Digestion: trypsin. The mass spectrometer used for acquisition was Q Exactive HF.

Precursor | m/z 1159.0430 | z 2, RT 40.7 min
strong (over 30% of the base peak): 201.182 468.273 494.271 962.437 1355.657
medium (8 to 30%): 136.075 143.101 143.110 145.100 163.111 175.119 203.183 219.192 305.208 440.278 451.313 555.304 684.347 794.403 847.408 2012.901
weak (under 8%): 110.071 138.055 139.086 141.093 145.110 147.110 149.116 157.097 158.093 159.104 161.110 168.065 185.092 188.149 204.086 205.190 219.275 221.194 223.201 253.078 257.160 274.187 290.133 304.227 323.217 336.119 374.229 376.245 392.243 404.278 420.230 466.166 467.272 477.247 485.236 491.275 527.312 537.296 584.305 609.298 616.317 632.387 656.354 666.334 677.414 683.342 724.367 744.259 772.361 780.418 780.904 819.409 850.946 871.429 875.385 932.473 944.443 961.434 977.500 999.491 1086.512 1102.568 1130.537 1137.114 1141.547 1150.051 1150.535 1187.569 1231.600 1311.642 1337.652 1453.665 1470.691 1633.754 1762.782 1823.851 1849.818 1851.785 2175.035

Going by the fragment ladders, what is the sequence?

The precursor at m/z 1159.0430, charge 2+, has a neutral mass of 2316.071 Da.

y-ion ladder, read starting at the C-terminus, from H2O plus a proton (19.018):
y1 175.119: +156.101 = R
y2 274.187: +99.068 = V
y4 494.271: +220.084 = a gap that fits G + Y (order open)
y5 609.298: +115.027 = D
y6 772.361: +163.063 = Y
y7 871.429: +99.068 = V
y8 999.491: +128.062 = Q
y9 1086.512: +87.021 = S
y10 1187.569: +101.057 = T
y12 1355.657: +168.088 = a gap that fits A + P (order open)
y13 1470.691: +115.034 = D
y14 1633.754: +163.063 = Y
y15 1762.782: +129.028 = E
y16 1849.818: +87.036 = S
Spacing between the final y ion and MH+: 467.26 = Y with the terminal +304.21

b-ion ladder, read starting at the N-terminus, from a single proton (1.007):
b1 468.273: +467.266 = Y with the terminal +304.21
b2 555.304: +87.031 = S
b3 684.347: +129.043 = E
b4 847.408: +163.061 = Y
b5 962.437: +115.029 = D
b7 1130.537: +168.100 = a gap that fits A + P (order open)
b8 1231.600: +101.063 = T
b(n) 1823.851: +592.251 = a gap that this step does not resolve

Together the steps give (+304.21)-YSEYD(168.100 Da)TSQVYD(220.084 Da)VR, with each open stretch written as its mass.

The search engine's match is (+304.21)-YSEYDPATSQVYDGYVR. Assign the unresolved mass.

168.100 Da is PA, whose residues add up to 168.090.
220.084 Da is GY, whose residues add up to 220.085.
The whole peptide comes to 2316.085 Da, against 2316.071 measured.

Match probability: 99%
Peak labels:
y1: 175.12
y2: 274.19
y4: 494.27
y5: 609.30
y6: 772.36
y7: 871.43
y8: 999.49
y9: 1086.51
y10: 1187.57
y12: 1355.66
y13: 1470.69
y14: 1633.75
y15: 1762.78
y16: 1849.82
b1: 468.27
b2: 555.30
b3: 684.35
b4: 847.41
b5: 962.44
b7: 1130.54
b8: 1231.60
b13: 1823.85
y1-NH3: 158.09
y2-NH3: 257.16
y3-NH3: 420.23
y4-NH3: 477.25
y12-H2O: 1337.65
y13-NH3: 1453.67
b2-H2O: 537.30
b3-H2O: 666.33
b5-H2O: 944.44
a1: 440.28
a2: 527.31
a3: 656.35
parent-H2O^2: 1150.05
parent-NH3^2: 1150.54
int(YDG): 336.12
int(PATSQ): 485.24
int(PATSQV): 584.31
immonium Y: 136.08